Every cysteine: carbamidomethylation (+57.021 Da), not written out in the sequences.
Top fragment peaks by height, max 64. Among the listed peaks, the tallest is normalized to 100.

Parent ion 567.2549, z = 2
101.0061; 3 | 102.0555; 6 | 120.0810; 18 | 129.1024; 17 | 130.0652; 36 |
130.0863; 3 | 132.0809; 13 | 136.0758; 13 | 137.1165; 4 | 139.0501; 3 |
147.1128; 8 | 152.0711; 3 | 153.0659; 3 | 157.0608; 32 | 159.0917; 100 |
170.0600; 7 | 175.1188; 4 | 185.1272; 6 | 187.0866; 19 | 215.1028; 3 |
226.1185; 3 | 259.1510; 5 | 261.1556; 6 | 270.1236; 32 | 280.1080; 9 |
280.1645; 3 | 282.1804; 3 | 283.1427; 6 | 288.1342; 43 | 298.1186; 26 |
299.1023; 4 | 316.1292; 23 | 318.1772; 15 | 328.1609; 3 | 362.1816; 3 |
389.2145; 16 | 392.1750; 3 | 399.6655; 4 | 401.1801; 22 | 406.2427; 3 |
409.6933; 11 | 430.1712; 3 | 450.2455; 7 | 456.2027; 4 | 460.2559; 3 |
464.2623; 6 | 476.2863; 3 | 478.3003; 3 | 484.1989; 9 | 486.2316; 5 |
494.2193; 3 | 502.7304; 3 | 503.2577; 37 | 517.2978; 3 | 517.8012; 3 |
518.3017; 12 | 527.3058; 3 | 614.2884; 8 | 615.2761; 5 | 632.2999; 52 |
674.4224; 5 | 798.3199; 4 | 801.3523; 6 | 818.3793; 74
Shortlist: {"EWWENAGNK": 0.99}
Modifications: none
Molecular formula: C51H68N14O16
Theoretical neutral mass: 1132.4938 Da
Taxon: Homo sapiens
Measured neutral mass: 1132.495 Da
Fragment annotation:
159.09,imm W
818.38,y7+
632.30,y6+
288.13,a2+
503.26,y5+
298.12,b2-H2O+
316.13,b2+
401.18,y7-NH3++
129.10,y1-H2O+
389.21,y4+
318.18,y3+
409.69,y7++
484.20,b3-H2O+
614.29,y6-H2O+
147.11,y1+
801.35,y7-NH3+
261.16,y2+
102.06,a1+
486.23,y5-NH3+
615.28,y6-NH3+
798.32,b6-H2O+
130.09,y1-NH3+
494.22,y8-NH3++
502.73,y8++
430.17,int. WEN

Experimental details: Sample organism: Homo sapiens. Experimental condition: material: cells; strain: 143B.TK- and its rho0 derivative (mixed); method: SILAC labelling, Q Exactive; silac mix: rho0 cells versus parental 143B.TK- cells. Cleaved with trypsin. Peptide fragmentation: HCD.